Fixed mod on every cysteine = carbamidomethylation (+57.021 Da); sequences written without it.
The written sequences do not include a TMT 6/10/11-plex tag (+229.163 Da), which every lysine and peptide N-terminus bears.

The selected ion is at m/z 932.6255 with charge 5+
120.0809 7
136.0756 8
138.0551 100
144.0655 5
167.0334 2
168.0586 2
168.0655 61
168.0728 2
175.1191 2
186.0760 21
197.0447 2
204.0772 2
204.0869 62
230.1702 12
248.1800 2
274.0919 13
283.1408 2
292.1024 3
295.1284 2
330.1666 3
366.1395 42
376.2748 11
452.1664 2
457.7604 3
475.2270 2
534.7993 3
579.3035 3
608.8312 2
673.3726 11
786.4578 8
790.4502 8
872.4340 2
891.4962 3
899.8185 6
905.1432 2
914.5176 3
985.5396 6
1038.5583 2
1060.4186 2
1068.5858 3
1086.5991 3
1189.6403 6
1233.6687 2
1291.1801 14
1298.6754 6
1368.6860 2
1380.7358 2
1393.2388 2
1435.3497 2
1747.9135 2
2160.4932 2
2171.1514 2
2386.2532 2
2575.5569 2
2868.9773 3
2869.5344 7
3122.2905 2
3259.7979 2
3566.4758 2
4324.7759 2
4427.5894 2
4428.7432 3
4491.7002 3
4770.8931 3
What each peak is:
376.2748 y1
673.3726 b4
786.4578 b5
914.5176 b6
1086.5991 b8
1233.6687 b9
1380.7358 b10
1068.5858 b8-18
138.0551 HexNAc fragment oxonium
144.0655 HexNAc fragment oxonium
168.0655 HexNAc-2H2O oxonium
186.0760 HexNAc-H2O oxonium
204.0869 HexNAc oxonium
274.0919 NeuAc-H2O oxonium
292.1024 NeuAc oxonium
366.1395 HexHexNAc oxonium
1189.6403 Y0^2
1291.1801 Y1^2
120.0809 immonium F
136.0756 immonium Y
230.1702 cleaved tag
Putative peptide: SVQEIQATFFYFTPN[Glycan:HexNAc5Hex6NeuAc1]K selected as M+2
Certainty: 90%
Modified residues: an N-glycan of composition HexNAc5Hex6NeuAc1 on N15
Molecular formula: C194[13C]8H312N28[15N]2O93
Cleavages seen: 7 of 15
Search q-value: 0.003
Measured neutral mass: 4658.091 Da (M+2 peak)
Order not shown by the fragments: S1-E4, A7-T8, Y11-N15

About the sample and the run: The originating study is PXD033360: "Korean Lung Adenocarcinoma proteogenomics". Sampled organism(s): Homo sapiens. Sample conditions: material: lung tissue; clinical group: never-smoker lung adenocarcinoma without EGFR or ALK alteration; extract: tryptic peptides, high-pH reversed-phase fraction, global proteome; fraction: 10. The peptides result from digestion with trypsin. The instrument in this experiment was Q Exactive; ions were fragmented by HCD.